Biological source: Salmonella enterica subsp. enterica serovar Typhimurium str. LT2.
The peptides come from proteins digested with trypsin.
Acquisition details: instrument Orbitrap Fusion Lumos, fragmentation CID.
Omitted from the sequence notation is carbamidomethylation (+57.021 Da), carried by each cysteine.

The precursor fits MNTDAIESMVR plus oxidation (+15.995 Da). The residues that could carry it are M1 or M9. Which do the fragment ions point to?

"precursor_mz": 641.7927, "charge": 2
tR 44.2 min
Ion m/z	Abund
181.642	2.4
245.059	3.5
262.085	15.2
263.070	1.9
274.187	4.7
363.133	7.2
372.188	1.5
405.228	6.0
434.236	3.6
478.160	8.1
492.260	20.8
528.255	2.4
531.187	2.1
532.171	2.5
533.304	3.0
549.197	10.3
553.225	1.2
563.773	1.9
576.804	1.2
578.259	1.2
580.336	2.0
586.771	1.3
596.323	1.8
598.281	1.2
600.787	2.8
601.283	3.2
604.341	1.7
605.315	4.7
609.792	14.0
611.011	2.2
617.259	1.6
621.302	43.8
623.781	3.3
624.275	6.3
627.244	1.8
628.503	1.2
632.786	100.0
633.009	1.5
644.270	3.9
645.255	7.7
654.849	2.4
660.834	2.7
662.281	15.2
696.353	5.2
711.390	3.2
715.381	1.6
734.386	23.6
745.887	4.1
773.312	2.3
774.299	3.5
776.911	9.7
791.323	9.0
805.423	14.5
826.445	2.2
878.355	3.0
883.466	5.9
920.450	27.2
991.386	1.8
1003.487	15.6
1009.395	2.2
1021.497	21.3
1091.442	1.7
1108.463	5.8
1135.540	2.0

The site turns out to be M1: M(+15.99)NTDAIESMVR. M1 fits y5 at 621.302, y6 at 734.386 and y8 at 920.450; the alternative, M9, fails to.

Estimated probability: 99%
Fragment ions:
ion	m/z
y2	274.187
y3	405.228
y4	492.260
y5	621.302
y6	734.386
y7	805.423
y8	920.450
y9	1021.497
y10	1135.540
b2	262.085
b3	363.133
b4	478.160
b5	549.197
b6	662.281
b7	791.323
b8	878.355
b9	1009.395
b10	1108.463
y9-H2O	1003.487
b2-NH3	245.059
b5-H2O	531.187
b5-NH3	532.171
b6-CH4SO	598.281
b6-H2O	644.270
b6-NH3	645.255
b7-H2O	773.312
b7-NH3	774.299
b9-H2O	991.386
b10-NH3	1091.442
precursor-CH4SO++	609.792
precursor-H2O++	632.786